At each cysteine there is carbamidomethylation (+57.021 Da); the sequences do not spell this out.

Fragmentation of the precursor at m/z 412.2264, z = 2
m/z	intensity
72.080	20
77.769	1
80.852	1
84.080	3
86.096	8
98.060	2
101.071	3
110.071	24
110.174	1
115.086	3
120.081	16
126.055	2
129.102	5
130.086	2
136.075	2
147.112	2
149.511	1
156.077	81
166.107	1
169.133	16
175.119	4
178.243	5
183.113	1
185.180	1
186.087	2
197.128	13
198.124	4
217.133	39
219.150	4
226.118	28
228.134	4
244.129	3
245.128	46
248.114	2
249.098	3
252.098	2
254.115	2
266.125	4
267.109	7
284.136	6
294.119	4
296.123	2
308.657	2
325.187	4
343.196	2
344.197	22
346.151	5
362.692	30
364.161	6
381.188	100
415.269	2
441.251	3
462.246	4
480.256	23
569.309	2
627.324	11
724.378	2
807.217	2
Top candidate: VPFVPQH
Conf.: 0.99
Modified residues: none | Calculated monoisotopic mass: 822.4388 Da | Explained intensity: 86% | Bond coverage: 6 of 6 | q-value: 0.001 | Observed mass: 822.438 Da
Fragment ions: y3 at 381.188; y1 at 156.077; int(PF) at 245.128; int(PF-CO) at 217.133; y6++ at 362.692; int(PQ) at 226.118; imm(H) at 110.071; y4 at 480.256; b3 at 344.197; imm(V) at 72.080; imm(F) at 120.081; a2 at 169.133; b2 at 197.128; y5 at 627.324; y2-NH3 at 267.109; y3-NH3 at 364.161; y2 at 284.136; y2-H2O at 266.125; int(PQ-CO) at 198.124; y4-H2O at 462.246; int(VPQ) at 325.187; imm(Q) at 101.071; int(PFVP) at 441.251; int(PFVPQ) at 569.309; y6 at 724.378

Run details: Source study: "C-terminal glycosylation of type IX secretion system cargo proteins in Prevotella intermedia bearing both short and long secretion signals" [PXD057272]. Sample origin: Prevotella intermedia ATCC 25611 = DSM 20706. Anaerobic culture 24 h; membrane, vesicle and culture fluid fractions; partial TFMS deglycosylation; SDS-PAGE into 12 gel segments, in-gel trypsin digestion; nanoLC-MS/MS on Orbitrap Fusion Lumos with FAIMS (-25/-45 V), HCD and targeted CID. Conditions of this sample: strain: ATCC 25611; medium: brain-heart infusion and tryptic soy broth with hemin, vitamin K and cysteine; time: 24 h growth. Proteolysis: trypsin. Instrument for these spectra: Orbitrap Fusion Lumos.